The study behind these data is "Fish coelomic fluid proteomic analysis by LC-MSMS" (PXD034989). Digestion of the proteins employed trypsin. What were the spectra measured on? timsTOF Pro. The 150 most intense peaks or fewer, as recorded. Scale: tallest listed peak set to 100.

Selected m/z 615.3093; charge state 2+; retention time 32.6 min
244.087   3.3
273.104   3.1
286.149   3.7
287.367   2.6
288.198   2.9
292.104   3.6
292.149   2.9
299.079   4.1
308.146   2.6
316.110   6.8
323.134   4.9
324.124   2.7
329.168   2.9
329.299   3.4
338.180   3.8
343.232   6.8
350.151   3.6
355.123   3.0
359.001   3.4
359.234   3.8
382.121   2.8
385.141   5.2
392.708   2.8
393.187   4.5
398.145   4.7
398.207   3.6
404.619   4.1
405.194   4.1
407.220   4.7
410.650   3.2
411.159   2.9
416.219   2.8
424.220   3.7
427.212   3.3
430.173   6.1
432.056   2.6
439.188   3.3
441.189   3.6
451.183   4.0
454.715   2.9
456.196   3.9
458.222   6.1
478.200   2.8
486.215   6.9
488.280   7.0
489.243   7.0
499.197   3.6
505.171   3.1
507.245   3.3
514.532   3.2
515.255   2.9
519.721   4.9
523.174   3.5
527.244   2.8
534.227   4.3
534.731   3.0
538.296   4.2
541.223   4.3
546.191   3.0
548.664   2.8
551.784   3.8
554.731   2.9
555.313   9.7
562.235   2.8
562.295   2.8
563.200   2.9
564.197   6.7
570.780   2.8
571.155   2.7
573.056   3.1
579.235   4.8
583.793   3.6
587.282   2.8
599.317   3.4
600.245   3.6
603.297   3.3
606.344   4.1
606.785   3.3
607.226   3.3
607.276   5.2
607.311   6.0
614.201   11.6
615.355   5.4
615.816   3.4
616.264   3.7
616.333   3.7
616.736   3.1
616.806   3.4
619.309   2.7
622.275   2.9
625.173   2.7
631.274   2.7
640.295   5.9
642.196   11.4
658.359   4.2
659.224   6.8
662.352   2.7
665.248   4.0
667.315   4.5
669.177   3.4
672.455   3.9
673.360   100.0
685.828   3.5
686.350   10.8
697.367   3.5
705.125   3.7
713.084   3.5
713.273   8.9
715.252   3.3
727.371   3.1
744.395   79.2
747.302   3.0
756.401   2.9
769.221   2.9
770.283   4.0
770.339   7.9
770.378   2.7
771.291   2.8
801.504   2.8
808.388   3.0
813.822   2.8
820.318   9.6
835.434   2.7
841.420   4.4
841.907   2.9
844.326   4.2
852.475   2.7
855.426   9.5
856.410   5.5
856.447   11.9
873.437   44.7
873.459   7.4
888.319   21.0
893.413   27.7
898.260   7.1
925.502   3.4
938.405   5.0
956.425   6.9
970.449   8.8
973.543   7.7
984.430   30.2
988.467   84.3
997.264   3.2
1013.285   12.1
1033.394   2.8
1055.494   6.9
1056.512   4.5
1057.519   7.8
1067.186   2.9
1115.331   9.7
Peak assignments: 288.198 = y2+, 359.234 = y3+, 488.280 = y4+, 673.360 = y6+, 744.395 = y7+, 873.437 = y8+, 988.467 = y9+, 486.215 = b5+, 1055.494 = b11+, 599.317 = y5-NH3+, 727.371 = y7-NH3+, 855.426 = y8-H2O+, 856.410 = y8-NH3+, 970.449 = y9-H2O+, 570.780 = y11-H2O++, 458.222 = a5+, 316.110 = internal DEA
Best candidate: AGLDEAGQEALR
Certainty: secure, 99%
Other possibilities: none found
Modifications: none
Mass error: -0.6 ppm
Matched intensity: 37%
Backbone bonds with an ion: 8 of 11
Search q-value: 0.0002
Precursor neutral mass: 1228.604 Da
Residues the ladder does not order: A1-L3, G7-Q8